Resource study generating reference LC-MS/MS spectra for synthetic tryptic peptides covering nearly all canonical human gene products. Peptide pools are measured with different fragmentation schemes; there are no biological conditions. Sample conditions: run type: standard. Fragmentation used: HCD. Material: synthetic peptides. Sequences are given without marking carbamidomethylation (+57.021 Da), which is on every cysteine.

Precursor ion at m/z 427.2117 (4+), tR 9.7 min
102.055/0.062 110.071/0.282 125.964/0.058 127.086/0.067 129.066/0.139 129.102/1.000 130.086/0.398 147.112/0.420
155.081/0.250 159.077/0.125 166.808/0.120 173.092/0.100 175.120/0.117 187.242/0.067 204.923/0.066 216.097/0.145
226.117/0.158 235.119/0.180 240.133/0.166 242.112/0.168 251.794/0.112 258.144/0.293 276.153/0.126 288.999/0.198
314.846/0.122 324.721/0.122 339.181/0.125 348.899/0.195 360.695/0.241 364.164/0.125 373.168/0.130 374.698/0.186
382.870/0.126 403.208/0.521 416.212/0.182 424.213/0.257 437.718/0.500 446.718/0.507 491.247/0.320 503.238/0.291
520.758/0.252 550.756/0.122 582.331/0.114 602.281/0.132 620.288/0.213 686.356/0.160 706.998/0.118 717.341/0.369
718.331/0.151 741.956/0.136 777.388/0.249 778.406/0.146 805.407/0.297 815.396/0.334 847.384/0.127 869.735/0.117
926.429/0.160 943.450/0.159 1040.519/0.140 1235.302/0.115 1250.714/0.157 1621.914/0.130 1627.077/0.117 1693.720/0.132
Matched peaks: y1-18 = 129.10 | b8^2 = 403.21 | b9^2 = 446.72 | b9-18^2 = 437.72 | y1 = 147.11 | y1-17 = 130.09 | y6 = 717.34 | y4 = 491.25 | b8 = 805.41 | y2-18 = 258.14 | immonium H = 110.07 | y5 = 620.29 | b7^2 = 374.70 | b2 = 235.12 | internal GSP = 242.11 | internal AGS = 216.10 | y5-18 = 602.28 | y3-17 = 373.17 | y2 = 276.15 | b6^2 = 339.18 | immonium E = 102.06
Possible identities:
1. PHRTQGAGSPPETNEK (confident)
Calculated monoisotopic mass: 1704.8180 Da | Precursor mass error: -0.2 ppm | Measured neutral mass: 1704.818 Da